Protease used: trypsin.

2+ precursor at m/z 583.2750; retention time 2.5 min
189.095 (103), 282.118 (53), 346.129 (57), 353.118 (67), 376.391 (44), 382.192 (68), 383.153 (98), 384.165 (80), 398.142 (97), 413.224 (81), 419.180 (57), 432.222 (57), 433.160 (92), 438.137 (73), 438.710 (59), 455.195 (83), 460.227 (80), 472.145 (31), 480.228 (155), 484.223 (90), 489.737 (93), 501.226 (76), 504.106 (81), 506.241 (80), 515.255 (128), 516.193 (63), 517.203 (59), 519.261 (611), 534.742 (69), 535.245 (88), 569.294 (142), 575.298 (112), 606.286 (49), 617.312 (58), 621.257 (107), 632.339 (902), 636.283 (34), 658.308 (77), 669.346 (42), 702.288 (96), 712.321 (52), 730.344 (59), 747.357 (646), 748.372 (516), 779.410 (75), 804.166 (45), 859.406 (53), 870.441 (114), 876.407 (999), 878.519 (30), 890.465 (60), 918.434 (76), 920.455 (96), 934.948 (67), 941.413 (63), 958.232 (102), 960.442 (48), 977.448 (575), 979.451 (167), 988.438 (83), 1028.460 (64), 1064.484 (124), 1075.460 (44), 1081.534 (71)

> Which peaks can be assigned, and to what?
{"432.222": "y3", "519.261": "y4", "632.339": "y5", "747.357": "y6", "876.407": "y7", "438.710": "y7^2", "977.448": "y8", "1064.484": "y9", "419.180": "b4", "730.344": "y6-17", "960.442": "y8-17", "480.228": "y8-18^2", "516.193": "b5-18", "346.129": "int TED", "433.160": "int STED"}

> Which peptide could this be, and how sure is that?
{"TSTEDISQER": "very high, 99%"}

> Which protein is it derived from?
DNA/RNA-binding protein Alba 3, putative (ALBA3, A0A0Y9YAR9), residues 2 to 11.

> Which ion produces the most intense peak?
The peak at m/z 876.407 belongs to y7, i.e. the last 7 residues (EDISQER), charge 1+.

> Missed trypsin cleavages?
Missed sites: 0.